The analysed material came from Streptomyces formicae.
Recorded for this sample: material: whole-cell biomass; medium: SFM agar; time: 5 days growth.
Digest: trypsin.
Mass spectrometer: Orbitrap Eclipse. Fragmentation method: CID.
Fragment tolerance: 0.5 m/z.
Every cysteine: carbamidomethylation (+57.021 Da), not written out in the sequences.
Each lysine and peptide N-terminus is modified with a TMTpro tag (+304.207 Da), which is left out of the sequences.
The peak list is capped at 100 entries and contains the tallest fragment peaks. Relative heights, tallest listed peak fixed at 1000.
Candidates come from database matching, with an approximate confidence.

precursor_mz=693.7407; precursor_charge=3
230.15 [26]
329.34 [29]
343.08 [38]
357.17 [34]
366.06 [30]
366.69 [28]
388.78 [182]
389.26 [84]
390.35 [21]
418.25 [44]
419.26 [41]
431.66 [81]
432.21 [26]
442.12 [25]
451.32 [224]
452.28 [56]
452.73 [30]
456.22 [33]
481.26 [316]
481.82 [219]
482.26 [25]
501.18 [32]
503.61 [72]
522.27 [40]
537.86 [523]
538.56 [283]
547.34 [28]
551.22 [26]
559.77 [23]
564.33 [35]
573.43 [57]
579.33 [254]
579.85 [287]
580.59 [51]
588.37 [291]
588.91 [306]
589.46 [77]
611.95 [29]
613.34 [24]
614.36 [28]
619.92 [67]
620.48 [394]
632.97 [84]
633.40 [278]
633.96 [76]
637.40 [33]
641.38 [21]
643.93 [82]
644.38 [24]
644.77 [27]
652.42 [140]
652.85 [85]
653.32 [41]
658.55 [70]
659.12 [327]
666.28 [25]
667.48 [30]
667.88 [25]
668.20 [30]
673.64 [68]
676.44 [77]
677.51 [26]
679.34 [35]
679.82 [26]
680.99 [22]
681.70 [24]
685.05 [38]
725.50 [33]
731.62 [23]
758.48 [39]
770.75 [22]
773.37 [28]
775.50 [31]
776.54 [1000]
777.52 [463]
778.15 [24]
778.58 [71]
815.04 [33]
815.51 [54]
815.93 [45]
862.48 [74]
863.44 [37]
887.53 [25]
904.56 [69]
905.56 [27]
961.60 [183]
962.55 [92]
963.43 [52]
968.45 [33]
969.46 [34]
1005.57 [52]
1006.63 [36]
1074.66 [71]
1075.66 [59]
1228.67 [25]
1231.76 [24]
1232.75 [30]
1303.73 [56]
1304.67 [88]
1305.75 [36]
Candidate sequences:
1. IQNAMVITQPDLK (confidence 0.99)
Modified residues: only the fixed ones | Elemental formula: C80[13C]14H161N19[15N]4O26S | Precursor error: -2.5 ppm | Matched intensity: 47% | Taxon: Streptomyces formicae | Precursor neutral mass: 2078.200 Da
Fragment ions: y4²⁺ 388.78, b1 418.25, y1 451.32, y1 isotope 452.28, b6²⁺ 481.26, b7²⁺ 537.86, y2 564.33, b8-H2O²⁺ 579.33, b8²⁺ 588.37, b9²⁺ 652.42, y3 679.34, b4 731.62, y4 776.54, y4 isotope 777.52, b5 862.48, b5 isotope 863.44, y5 904.56, y5 isotope 905.56, b6 961.60, b6 isotope 962.55, y6 1005.57, y6 isotope 1006.63, b7 1074.66, b7 isotope 1075.66, b9 1303.73